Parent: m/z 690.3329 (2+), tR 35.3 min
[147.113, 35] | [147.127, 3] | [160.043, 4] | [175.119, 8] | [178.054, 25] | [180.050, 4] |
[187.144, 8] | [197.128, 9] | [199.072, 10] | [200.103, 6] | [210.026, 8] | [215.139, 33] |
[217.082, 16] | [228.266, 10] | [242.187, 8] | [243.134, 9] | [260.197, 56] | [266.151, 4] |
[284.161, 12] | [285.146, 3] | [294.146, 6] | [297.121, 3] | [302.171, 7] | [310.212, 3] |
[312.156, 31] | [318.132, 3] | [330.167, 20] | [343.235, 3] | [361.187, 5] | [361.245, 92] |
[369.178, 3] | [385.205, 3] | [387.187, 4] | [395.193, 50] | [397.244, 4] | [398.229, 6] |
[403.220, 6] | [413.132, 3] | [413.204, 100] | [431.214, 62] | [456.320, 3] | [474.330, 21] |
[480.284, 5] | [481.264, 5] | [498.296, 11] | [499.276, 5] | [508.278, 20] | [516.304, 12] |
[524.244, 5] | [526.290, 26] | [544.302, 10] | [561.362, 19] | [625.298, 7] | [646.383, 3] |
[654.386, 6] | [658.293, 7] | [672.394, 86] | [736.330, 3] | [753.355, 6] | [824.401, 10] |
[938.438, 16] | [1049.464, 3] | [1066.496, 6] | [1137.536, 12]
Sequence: EIAQNAQTYADR (probable, 90%)
Elemental formula: C57H90N18O22
Theoretical neutral mass: 1378.6477 Da
Mass error: +2.6 ppm
Explained intensity: 12%
Observed mass: 1378.651 Da
Order taken from the database: E1-I2, A10-D11
Annotated peaks:
175.119  y1
215.139  a2
243.134  b2
361.187  y3
524.244  y4
625.298  y5
736.330  y6-NH3
753.355  y6
824.401  y7
938.438  y8
1049.464  y9-NH3
1066.496  y9
1137.536  y10

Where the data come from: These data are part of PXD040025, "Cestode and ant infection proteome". Taxon: Temnothorax nylanderi. Proteolysis was carried out with trypsin. Instrument and fragmentation method: Q Exactive HF, HCD.